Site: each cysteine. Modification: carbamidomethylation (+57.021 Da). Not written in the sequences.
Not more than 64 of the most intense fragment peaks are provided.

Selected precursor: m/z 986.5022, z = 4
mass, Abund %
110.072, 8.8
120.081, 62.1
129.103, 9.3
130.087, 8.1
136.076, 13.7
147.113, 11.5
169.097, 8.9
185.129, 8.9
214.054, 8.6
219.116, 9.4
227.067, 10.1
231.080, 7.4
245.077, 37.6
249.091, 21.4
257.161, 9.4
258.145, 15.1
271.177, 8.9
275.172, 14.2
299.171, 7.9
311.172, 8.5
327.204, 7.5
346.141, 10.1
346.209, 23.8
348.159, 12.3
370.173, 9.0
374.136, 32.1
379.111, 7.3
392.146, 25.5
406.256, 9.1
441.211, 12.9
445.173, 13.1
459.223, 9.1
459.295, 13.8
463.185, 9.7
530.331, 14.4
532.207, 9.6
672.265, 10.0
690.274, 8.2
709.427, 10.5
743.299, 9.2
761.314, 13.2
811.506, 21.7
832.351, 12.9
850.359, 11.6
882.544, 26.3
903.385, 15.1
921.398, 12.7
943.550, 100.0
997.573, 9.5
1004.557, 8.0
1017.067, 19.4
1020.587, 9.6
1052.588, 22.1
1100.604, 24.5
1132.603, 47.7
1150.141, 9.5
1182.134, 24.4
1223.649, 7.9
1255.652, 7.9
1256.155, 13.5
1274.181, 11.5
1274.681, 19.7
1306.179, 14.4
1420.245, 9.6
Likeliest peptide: EDFASGTAAALAGGITM[Oxidation]VCAM[Oxidation]PNTRPPIIDAPALALAQK (high, 99%)
Modified residues: oxidation on M17 and oxidation on M21
Chemical formula: C170H280N46O55S3
Explained intensity: 88%
Backbone bonds with an ion: 21 of 38
Protein: Multifunctional protein CAD (CAD, P27708)
Location: 1483-1521
What each peak is: 120.081 is immonium F, 129.103 is y1-H2O, 130.087 is y1-NH3, 147.113 is y1, 169.097 is int(AP), 185.129 is int(AL), 219.116 is int(FA), 227.067 is b2-H2O, 231.080 is int(TM[Oxidation]-H2O), 245.077 is b2, 249.091 is int(TM[Oxidation]), 257.161 is y2-H2O, 258.145 is y2-NH3, 275.172 is y2, 299.171 is int(LAGG), 327.204 is int(AAAL), 346.209 is y3, 348.159 is int(TM[Oxidation]V), 374.136 is b3-H2O, 379.111 is int(CAM[Oxidation]), 392.146 is b3, 406.256 is y8++, 445.173 is b4-H2O, 459.295 is y4, 463.185 is b4, 530.331 is y5, 532.207 is b5-H2O, 690.274 is b7-H2O, 709.427 is y14++, 761.314 is b8-H2O, 811.506 is y8, 832.351 is b9-H2O, 850.359 is b9, 882.544 is y9, 903.385 is b10-H2O, 921.398 is b10, 943.550 is y18++, 997.573 is y10, 1017.067 is y19++, 1020.587 is y20-CH4SO++, 1052.588 is y20++, 1100.604 is y21-CH4SO++, 1132.603 is y21++, 1150.141 is y22-CH4SO++, 1182.134 is y22++, 1223.649 is y23-CH4SO++, 1255.652 is y23++, 1256.155 is y23++ 13C, 1274.181 is y24-CH4SO++, 1274.681 is y24-CH4SO++ 13C, 1306.179 is y24++

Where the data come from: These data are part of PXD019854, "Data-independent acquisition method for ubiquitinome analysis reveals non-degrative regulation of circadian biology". The origin of the sample is Homo sapiens. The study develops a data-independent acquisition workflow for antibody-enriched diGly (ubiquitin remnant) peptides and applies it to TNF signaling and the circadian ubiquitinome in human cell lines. Sample details: strain: U2OS; material: cells; treatment: MG132 (proteasome inhibitor); dose: 10 µM; time: 4 h; medium: DMEM with 10% fetal bovine serum; extract: diGly (K-ε-GG) antibody enrichment; fraction: pool P1. The digestion used trypsin. Acquisition details: instrument Q Exactive, fragmentation HCD.